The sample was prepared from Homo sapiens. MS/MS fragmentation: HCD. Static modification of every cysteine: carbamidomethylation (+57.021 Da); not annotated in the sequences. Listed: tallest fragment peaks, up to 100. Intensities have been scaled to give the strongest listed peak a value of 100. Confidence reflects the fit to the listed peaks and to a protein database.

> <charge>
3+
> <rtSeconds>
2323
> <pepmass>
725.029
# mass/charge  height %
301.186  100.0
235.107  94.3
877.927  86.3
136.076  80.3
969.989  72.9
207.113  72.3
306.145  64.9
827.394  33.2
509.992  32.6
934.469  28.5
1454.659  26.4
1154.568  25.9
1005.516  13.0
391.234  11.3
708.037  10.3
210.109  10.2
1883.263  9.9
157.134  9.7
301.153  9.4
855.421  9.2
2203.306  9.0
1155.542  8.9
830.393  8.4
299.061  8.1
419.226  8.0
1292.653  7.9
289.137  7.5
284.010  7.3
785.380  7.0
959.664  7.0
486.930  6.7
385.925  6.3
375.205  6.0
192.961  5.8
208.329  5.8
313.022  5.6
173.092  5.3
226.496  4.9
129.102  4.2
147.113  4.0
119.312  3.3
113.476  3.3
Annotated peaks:
147.113  y1
301.186  y3
830.393  y8
1154.568  y12
827.394  y16^2+
877.927  y17^2+
934.469  y18^2+
969.989  y19^2+
1005.516  y20^2+
235.107  b2
306.145  b3
419.226  b4
129.102  y1-H2O
207.113  a2
391.234  a4
173.092  int TA
136.076  imm Y
Proposed peptide: YAAITAQYHGGPLAQTNDPGK [0.90]
PTMs: none; Monoisotopic mass: 2172.0600 Da; Matched intensity: 76%; Cleavages seen: 9 of 20; Protein match: Leucine-rich repeat and transmembrane domain-containing protein 1 (LRTM1, Q9HBL6); Residues: 313-333; Organism: Homo sapiens